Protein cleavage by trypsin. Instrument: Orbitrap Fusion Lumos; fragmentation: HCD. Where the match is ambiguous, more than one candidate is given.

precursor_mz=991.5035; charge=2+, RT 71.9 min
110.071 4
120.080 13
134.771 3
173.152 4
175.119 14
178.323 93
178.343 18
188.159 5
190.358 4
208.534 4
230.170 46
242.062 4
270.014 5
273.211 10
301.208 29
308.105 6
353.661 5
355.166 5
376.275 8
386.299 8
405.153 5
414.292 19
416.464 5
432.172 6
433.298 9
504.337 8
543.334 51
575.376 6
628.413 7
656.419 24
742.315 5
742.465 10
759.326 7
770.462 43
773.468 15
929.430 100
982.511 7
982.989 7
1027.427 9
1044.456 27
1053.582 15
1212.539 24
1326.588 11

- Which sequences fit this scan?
  [TMT6plex]-AIELNPAN[Deamidated]AVYFC[Carbamidomethyl]NR
Estimated confidence: 99%

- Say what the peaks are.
  y(1) 175.119
y(5) 759.326
y(7) 929.430
y(8) 1044.456
y(10) 1212.539
y(11) 1326.588
b(1) 301.208
b(2) 414.292
b(3) 543.334
b(4) 656.419
b(5) 770.462
b(8) 1053.582
y(8)-NH3 1027.427
a(1) 273.211
a(2) 386.299
a(5) 742.465
precursor-NH3++ 982.989
internal FC[Carbamidomethyl] 308.105
immonium F 120.080
whole tag 230.170

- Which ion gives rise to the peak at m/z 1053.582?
  The peak at m/z 1053.582 is the ion b(8), which here means the first 8 residues (AIELNPAN), charge 1+.